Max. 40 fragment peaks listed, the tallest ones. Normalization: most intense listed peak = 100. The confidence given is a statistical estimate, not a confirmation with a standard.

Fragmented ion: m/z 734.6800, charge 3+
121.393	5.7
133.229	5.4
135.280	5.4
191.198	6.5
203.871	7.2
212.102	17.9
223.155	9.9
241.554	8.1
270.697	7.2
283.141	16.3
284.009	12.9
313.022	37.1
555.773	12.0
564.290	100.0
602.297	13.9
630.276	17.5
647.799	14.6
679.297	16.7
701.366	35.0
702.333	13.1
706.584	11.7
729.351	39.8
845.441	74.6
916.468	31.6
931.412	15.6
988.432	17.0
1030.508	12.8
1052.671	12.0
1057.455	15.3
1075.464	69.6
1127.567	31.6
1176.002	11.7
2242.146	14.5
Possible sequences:
* RTEENVSDGSPNAGSVEQTPK (0.90)
Molecular formula: C88H144N28O38
Theoretical neutral mass: 2201.0196 Da
Matched intensity: 68%
Bond coverage: 8 of 20
Source protein: Cyclin-dependent kinase inhibitor 1B (CDKN1B, P46527)
Position in protein: 169-189
Taxon: Homo sapiens
Matched peaks: 212.102 = internal-PN | 283.141 = internal-PNA | 555.773 = y11-NH3++ | 564.290 = y11++ | 630.276 = b5 | 679.297 = b13++ | 729.351 = b6 | 845.441 = y8 | 916.468 = y9 | 931.412 = b8 | 988.432 = b9 | 1030.508 = y10 | 1057.455 = b10-H2O | 1075.464 = b10 | 1127.567 = y11

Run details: Sample species: Homo sapiens. Fragmentation type: HCD.